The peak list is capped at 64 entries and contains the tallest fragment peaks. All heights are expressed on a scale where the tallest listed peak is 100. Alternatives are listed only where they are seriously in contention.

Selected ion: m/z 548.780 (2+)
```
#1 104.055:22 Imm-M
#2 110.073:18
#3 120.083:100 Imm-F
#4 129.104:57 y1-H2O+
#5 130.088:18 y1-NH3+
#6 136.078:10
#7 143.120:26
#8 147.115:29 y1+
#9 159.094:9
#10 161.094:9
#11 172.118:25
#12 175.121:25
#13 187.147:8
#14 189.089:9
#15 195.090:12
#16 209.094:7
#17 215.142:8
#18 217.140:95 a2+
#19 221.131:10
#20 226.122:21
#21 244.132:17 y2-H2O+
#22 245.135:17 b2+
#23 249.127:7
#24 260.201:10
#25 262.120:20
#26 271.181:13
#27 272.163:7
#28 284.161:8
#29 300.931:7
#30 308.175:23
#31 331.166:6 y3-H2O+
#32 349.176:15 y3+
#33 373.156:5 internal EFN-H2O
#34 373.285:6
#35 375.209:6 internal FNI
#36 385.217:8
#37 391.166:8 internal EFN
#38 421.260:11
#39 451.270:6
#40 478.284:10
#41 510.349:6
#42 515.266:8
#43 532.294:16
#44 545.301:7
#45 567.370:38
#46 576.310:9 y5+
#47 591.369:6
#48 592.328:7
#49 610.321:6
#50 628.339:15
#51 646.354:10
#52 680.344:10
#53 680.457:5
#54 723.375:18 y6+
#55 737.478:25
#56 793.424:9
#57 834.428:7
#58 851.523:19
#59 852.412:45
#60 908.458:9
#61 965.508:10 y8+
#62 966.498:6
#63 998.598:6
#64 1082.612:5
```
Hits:
* MIEFNISDK [0.99]
Modified residues: none
Elemental formula: C48H77N11O16S
Theoretical neutral mass: 1095.5270 Da
Matched intensity: 42%
Bond coverage: 6 of 8
Species: Carnobacterium maltaromaticum
Residues whose order the peaks leave open: N5-I6, S7-D8
Further peaks fit a co-eluting peptide: DKSTLTFNGIGHIIK (3+), giving 260.201 is y2+, 373.285 is y3+, 510.349 is y4+, 545.301 is b5+, 567.370 is y5+, 680.457 is y6+, 737.478 is y7+, 793.424 is b7+, 851.523 is y8+, 998.598 is y9+

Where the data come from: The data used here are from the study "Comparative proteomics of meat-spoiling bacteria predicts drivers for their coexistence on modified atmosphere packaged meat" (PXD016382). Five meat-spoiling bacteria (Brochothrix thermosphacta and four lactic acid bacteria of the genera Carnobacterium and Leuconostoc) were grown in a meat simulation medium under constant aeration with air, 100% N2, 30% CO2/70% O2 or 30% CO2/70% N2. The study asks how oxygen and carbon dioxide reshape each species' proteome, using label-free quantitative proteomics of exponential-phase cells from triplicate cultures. Sample details: material: bacterial cells; medium: meat simulation medium; time: exponential growth phase. Cleavage enzyme: trypsin. The fragmentation method was HCD, and the measurements were made on Q Exactive HF-X.